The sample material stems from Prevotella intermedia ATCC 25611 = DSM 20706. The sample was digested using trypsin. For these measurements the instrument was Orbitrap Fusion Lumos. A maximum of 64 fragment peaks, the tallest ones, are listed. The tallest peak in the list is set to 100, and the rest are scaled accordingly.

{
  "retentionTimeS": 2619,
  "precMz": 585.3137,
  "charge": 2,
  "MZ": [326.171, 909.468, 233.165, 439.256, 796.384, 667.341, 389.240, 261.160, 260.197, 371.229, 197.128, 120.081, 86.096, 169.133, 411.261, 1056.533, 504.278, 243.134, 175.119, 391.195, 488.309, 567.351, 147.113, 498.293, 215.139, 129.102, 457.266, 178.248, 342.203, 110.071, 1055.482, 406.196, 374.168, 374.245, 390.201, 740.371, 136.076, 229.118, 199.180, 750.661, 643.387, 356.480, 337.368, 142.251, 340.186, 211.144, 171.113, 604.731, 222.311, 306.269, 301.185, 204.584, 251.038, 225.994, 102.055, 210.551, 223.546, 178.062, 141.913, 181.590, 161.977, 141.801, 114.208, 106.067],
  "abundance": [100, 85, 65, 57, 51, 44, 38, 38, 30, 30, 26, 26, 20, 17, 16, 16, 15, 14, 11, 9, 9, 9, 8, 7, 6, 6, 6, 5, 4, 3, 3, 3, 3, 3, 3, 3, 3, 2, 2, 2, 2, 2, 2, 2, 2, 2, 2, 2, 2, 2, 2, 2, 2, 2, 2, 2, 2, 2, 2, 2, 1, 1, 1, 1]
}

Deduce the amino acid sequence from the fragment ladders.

The uncharged mass of the precursor at m/z 585.3137 (2+) is 1168.613 Da.

Starting from water plus a proton (19.018), the y series reads from the C-terminus:
y1 175.119: +156.101 = R
y3 391.195: +216.076 = maybe D + T, or E + S; order not shown
y4 504.278: +113.083 = L/I
y5 667.341: +163.063 = Y
y6 796.384: +129.043 = E
y7 909.468: +113.084 = L/I
y8 1056.533: +147.065 = F
MH+ exceeds the last y ion by 113.09, corresponding to L/I

From a start of one proton (1.007), the b ions read from the N-terminal end:
b2 261.160: +260.153 = maybe F + L/I; order not shown
b3 374.245: +113.085 = L/I

Combined: LFLEYL<gap 216.076>R. These steps give only the mass of each gap. L stands for leucine or isoleucine, which have the same mass.

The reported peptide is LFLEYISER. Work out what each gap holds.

Gap 216.076 -> SE (216.075)
Total: 1168.613 Da calculated, 1168.613 Da from the precursor.

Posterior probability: 99%
Peak assignments:
| m/z | ion |
|---|---|
| 175.119 | y1 |
| 391.195 | y3 |
| 504.278 | y4 |
| 667.341 | y5 |
| 796.384 | y6 |
| 909.468 | y7 |
| 1056.533 | y8 |
| 261.160 | b2 |
| 374.245 | b3 |
| 374.168 | y3-17 |
| 233.165 | a2 |
| 215.139 | internal LE-28 |
| 243.134 | internal LE |
| 390.201 | internal FLE |
| 406.196 | internal LEY |
| 86.096 | imm(L/I) |
| 102.055 | imm(E) |
| 120.081 | imm(F) |
| 136.076 | imm(Y) |